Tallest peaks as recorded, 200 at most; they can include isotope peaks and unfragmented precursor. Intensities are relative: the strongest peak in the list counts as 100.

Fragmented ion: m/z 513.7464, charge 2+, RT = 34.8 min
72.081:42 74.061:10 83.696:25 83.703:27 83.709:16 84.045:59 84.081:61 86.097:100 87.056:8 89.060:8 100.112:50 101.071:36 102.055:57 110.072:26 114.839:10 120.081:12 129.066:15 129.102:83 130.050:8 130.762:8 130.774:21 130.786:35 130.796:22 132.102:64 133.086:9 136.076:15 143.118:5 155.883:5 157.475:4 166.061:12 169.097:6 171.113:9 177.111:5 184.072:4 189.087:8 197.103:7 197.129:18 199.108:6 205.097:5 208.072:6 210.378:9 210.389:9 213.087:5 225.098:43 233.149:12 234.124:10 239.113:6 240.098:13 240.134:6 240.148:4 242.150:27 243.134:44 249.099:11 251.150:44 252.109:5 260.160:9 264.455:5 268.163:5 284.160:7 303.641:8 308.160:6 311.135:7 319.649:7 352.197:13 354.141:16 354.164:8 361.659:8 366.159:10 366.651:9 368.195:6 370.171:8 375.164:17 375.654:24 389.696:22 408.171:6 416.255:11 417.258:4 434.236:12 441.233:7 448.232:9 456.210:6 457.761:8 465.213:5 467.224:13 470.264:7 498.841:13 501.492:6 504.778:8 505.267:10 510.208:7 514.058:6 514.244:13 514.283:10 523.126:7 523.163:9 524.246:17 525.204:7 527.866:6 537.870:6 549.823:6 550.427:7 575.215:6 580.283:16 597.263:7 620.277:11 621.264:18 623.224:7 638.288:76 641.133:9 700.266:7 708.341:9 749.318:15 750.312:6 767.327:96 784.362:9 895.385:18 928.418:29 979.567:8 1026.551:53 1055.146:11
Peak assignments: 132.102: y1 +L, 260.160: y2 +Q, 251.150: b2 +IH, 352.197: b3 +T, 467.224: b4 +D, 524.246: b5 +G, 638.288: b6 +N, 319.649: b6²⁺, 767.327: b7 +E, 895.385: b8 +Q, 242.150: y2-H2O, 243.134: y2-NH3, 620.277: b6-H2O, 621.264: b6-NH3, 311.135: b6-NH3²⁺, 749.318: b7-H2O, 375.164: b7-H2O²⁺, 375.654: b7-NH3²⁺, 354.141: int. HTD, 74.061: Imm-T, 84.045: Imm-E-H2O, 86.097: Imm-L/I, 87.056: Imm-N, 101.071: Imm-Q, 102.055: Imm-E, 110.072: Imm-H
Proposed sequence: IHTDGNEQL
How sure: 0.65
Runners-up: IHTDGNEQI, probability 0.35
Mass alone cannot separate the I and L versions.
Measured neutral mass: 1025.478 Da

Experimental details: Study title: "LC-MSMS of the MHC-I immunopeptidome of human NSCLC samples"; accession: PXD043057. The material is from Homo sapiens. Which protease was used? None; the peptides were measured undigested. Source instrument: orbitrap.